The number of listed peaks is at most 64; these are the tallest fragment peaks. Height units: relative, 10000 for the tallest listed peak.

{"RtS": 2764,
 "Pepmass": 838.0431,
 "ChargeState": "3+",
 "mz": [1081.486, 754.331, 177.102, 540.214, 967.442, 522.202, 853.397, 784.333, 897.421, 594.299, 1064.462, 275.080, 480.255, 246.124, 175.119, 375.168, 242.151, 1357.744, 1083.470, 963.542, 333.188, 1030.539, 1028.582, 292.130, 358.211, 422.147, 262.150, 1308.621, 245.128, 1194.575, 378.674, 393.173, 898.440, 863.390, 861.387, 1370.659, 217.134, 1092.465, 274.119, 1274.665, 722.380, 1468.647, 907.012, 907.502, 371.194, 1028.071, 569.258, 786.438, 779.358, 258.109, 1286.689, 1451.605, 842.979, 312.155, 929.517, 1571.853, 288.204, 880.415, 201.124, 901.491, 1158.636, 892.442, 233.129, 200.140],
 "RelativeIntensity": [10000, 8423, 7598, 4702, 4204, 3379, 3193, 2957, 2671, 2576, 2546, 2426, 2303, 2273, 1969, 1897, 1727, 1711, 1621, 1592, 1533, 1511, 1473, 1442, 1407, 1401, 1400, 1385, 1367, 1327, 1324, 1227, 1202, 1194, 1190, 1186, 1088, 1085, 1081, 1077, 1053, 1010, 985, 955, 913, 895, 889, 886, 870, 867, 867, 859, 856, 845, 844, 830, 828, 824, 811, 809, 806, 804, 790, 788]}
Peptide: [Carbamidomethyl]-FSTM[Oxidation]PFLFC[Carbamidomethyl]NINNVC[Carbamidomethyl]NFASR
Match confidence: medium, 75%
Observed mass: 2511.107 Da
Explained peaks: [(175.12, "y1"), (177.10, "a1"), (245.13, "y2-NH3"), (262.15, "y2"), (274.12, "b2-H2O"), (275.08, "internal C[Carbamidomethyl]N"), (292.13, "b2"), (333.19, "y3"), (358.21, "internal PFL"), (375.17, "b3-H2O"), (393.17, "b3"), (422.15, "internal FC[Carbamidomethyl]N"), (480.26, "y4"), (522.20, "b4-H2O"), (540.21, "b4"), (594.30, "y5"), (754.33, "y6"), (779.36, "internal PFLFC[Carbamidomethyl]N"), (784.33, "b6"), (853.40, "y7"), (897.42, "b7"), (967.44, "y8"), (1064.46, "y9-NH3"), (1081.49, "y9"), (1194.58, "y10"), (1308.62, "y11"), (1451.61, "y12-NH3"), (1468.65, "y12")]

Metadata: The sample is from Sus scrofa domesticus. Decellularized porcine heart extracellular matrix (HEM) hydrogel, used as a scaffold for engineered human cardiac tissues, was profiled by bottom-up proteomics. The design tests reproducibility across production batches from one donor (A#1–A#3) and across different donor hearts (A, B, C). Sample details: material: decellularized heart extracellular matrix hydrogel. Digestion protease: trypsin. Setup: Q Exactive HF, HCD.